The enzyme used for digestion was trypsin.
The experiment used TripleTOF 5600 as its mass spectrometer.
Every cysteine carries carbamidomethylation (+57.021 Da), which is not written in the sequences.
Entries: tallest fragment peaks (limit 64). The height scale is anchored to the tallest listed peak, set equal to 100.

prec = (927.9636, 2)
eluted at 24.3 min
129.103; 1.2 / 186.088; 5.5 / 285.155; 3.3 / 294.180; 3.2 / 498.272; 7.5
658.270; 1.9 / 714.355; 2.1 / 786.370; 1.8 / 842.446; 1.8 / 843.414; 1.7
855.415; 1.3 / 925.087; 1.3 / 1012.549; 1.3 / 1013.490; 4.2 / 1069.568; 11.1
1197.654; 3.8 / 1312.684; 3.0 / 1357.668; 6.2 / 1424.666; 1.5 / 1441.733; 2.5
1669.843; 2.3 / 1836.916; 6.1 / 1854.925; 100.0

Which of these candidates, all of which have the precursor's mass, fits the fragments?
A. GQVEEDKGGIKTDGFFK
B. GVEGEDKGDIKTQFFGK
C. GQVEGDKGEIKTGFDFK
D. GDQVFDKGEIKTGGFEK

A: GQVEEDKGGIKTDGFFK.

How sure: 99%
Peak labels: 1854.93 parent, 1069.57 y10, 498.27 y4, 1357.67 b13, 186.09 b2, 1013.49 b10, 1197.65 y11, 285.16 b3, 294.18 y2, 1312.68 y12, 1441.73 y13, 1669.84 y15, 714.36 y6, 658.27 b6, 842.45 y7, 786.37 b7, 1012.55 y9, 129.10 y1-H2O